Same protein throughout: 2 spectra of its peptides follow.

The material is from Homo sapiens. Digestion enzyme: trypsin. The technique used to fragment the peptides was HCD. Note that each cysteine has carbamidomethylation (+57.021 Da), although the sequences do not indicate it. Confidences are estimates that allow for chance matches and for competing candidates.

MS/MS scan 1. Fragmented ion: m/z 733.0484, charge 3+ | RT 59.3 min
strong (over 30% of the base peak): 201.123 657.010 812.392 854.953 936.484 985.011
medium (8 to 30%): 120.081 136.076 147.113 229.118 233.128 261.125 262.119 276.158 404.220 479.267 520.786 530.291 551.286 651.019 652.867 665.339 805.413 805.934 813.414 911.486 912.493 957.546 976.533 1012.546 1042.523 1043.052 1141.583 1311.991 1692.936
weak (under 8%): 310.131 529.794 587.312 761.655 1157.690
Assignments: y1 +K = 147.113; y2 +E = 276.158; y4 +FQ = 551.286; y6 +FN = 812.392; y13++ = 805.413; y14++ +V = 854.953; y15++ +Y = 936.484; y16++ +P = 985.011; y16+++ = 657.010; y17++ +D = 1042.523; b2 +LD = 229.118; a2 = 201.123; internal PY-CO = 233.128; internal PY = 261.125; internal FN = 262.119; immonium F = 120.081; immonium Y = 136.076
Match: LDPYVQRLAETVFNFQEK
Estimated probability: 99%

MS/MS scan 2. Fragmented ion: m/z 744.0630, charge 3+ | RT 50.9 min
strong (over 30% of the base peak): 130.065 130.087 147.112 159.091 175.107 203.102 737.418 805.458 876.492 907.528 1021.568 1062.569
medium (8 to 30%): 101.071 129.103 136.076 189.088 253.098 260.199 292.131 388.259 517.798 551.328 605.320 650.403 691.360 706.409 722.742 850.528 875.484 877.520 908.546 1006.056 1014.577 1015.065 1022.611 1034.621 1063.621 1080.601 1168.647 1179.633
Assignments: y1 +K = 147.112; y2 +I = 260.199; y3 +Q = 388.259; y4 +Y = 551.328; y6 +SV = 737.418; y8 +GL = 907.528; y9 +N = 1021.568; b2 +TT = 203.102; b7 = 805.458; b8 +A = 876.492; b9 +W = 1062.569; y1-H2O = 129.103; y1-NH3 = 130.087; a2 = 175.107; internal YQ = 292.131; immonium Q = 101.071; immonium Y = 136.076; immonium W = 159.091
Match: TTLSRFVAWM[Oxidation]NGLSVYQIK
Estimated probability: 99%

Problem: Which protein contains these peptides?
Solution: Cytoplasmic dynein 1 heavy chain 1 (DYNC1H1, Q14204).